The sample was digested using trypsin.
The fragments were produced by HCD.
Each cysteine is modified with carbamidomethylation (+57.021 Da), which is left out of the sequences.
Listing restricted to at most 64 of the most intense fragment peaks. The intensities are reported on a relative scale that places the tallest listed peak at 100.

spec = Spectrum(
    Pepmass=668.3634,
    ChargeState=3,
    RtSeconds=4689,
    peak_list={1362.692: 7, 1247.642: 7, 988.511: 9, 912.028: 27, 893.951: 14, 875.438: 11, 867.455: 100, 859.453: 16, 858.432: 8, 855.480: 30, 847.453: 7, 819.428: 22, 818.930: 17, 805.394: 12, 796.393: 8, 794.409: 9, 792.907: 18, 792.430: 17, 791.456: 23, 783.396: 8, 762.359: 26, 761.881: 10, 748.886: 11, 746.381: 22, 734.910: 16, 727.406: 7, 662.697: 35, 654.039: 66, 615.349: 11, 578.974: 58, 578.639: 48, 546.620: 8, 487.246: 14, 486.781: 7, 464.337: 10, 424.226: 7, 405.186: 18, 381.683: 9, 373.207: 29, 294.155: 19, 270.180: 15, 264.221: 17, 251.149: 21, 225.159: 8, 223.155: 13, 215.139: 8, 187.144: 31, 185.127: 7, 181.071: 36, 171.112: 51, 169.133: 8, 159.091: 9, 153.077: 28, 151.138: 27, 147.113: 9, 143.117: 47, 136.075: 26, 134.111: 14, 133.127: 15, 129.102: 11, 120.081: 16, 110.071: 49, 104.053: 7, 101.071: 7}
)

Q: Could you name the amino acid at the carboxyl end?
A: Lysine, i.e. K.

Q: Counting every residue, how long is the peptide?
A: It has 18 residues.

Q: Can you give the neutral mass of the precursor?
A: 2002.068 Da, found by subtracting 1.00728 from the m/z and multiplying the difference by 3.

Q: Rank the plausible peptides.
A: GLVPPMHLADILMKNPEK - very strong

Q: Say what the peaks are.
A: 147.11 is y_1; 373.21 is y_3; 487.25 is y_4; 615.35 is y_5; 746.38 is y_6; 486.78 is y_8 2+; 818.93 is y_14 2+; 867.46 is y_15 2+; 578.64 is y_15 3+; 171.11 is b_2; 270.18 is b_3; 129.10 is y_1-H2O; 761.88 is y_13-NH3 2+; 143.12 is a_2; 662.70 is precursor-NH3 3+; 104.05 is immonium M; 110.07 is immonium H; 578.97 is y_15 3+ 13C; 819.43 is y_14 2+ 13C